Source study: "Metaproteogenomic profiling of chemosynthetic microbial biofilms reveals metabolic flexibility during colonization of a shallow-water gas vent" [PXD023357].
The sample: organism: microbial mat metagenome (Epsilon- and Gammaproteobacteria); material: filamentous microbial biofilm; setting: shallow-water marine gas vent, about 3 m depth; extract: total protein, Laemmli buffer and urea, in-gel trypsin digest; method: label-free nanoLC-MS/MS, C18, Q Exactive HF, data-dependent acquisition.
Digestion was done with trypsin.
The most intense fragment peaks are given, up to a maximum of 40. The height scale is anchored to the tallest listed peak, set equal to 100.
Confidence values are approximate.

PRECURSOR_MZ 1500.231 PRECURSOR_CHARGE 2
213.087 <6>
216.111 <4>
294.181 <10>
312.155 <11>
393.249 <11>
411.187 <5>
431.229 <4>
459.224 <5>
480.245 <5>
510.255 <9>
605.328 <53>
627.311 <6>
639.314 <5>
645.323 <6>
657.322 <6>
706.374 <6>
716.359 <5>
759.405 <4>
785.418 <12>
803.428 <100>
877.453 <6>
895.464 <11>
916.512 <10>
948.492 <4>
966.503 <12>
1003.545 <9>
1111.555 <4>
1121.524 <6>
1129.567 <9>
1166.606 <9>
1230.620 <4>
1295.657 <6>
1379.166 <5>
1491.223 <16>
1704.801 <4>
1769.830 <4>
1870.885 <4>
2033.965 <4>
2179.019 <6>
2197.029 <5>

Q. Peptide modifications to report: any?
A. Yep: carbamidomethylation on C13.

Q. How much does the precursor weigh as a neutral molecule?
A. 2998.447 Da = 2 × (m/z − 1.00728).

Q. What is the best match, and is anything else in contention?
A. ELGPTFIHAYTSC[Carbamidomethyl]NIEYSIPTPDVFK (prob. 99%)

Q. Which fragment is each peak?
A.
int PD	213.087
y_2	294.181
int PDV	312.155
y_3	393.249
int PTPD	411.187
int PDVF	459.224
b_5-18	480.245
int PTPDV	510.255
y_5	605.328
b_6-18	627.311
b_6	645.323
int PTPDVF	657.322
y_6	706.374
y_7-18	785.418
y_7	803.428
b_8-18	877.453
b_8	895.464
y_8	916.512
b_9-18	948.492
b_9	966.503
y_9	1003.545
b_10-18	1111.555
y_19^2	1121.524
b_10	1129.567
y_10	1166.606
b_11	1230.620
y_11	1295.657
y_24^2	1379.166
p-18^2	1491.223
b_15	1704.801
y_15	1769.830
y_16	1870.885
y_17	2033.965
b_19-18	2179.019
b_19	2197.029

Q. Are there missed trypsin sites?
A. No missed cleavages.

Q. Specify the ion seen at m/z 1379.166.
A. The m/z 1379.166 peak is y_24^2, meaning the last 24 residues (GPTFIHAYTSCNIEYSIPTPDVFK), charge 2+.